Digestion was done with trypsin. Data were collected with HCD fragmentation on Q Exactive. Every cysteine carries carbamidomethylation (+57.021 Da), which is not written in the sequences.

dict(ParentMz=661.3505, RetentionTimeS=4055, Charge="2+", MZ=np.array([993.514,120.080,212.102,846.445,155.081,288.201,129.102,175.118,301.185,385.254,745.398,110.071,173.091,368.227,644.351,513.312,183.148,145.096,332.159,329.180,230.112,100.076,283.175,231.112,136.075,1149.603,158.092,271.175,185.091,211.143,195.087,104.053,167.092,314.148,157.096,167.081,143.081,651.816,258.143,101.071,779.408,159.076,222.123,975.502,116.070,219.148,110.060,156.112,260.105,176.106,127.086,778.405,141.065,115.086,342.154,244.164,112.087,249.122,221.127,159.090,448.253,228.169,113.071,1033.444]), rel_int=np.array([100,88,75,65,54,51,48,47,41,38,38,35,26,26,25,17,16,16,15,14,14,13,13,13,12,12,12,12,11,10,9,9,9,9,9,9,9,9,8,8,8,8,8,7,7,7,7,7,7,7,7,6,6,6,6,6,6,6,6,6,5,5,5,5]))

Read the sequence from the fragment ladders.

The precursor sits at m/z 661.3505 with charge 2+, so the neutral mass is 1320.686 Da.

Series: y; read from: C-terminus; start: water plus a proton (19.018):
y1 175.118: +156.100 = R
y2 288.201: +113.083 = L/I
y3 385.254: +97.053 = P
y4 513.312: +128.058 = Q
y5 644.351: +131.039 = M
y6 745.398: +101.047 = T
y7 846.445: +101.047 = T
y8 993.514: +147.069 = F
y? 1149.603: +156.089 = a gap that could be R, or G + V
Intact peptide (MH+) less the final y ion: 172.09 = a gap that could be A + T

b ions, from the N-terminus, starting at a proton (1.007):
b2 173.091: +172.084 = a gap that could be A + T
b3 230.112: +57.021 = G
b4 329.180: +99.068 = V

The steps fix (172.084 Da)GVFTTMQPLR, where a mass stands for residues that they leave open. Read L as L or I.

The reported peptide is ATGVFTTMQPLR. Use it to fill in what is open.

AT accounts for the 172.084 gap (calc. 172.085).
Calculated mass 1320.686 Da; observed 1320.686 Da.

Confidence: confident, 99%
Interpreted peaks:
993.51: y8+
120.08: F immonium
212.10: b3-H2O+
846.45: y7+
155.08: b2-H2O+
288.20: y2+
129.10: int(GV-CO)
175.12: y1+
301.19: a4+
385.25: y3+
745.40: y6+
173.09: b2+
368.23: y3-NH3+
644.35: y5+
513.31: y4+
183.15: int(PL-CO)
145.10: a2+
329.18: b4+
230.11: b3+
231.11: int(FT-H2O)
1149.60: y10+
158.09: y1-NH3+
271.18: y2-NH3+
211.14: int(PL)
104.05: M immonium
157.10: int(GV)
258.14: int(TGV)
101.07: Q immonium
159.08: int(TG)
975.50: y8-H2O+
260.11: int(MQ)
141.07: int(TG-H2O)
112.09: R-NH3 immonium
249.12: int(FT)
221.13: int(FT-CO)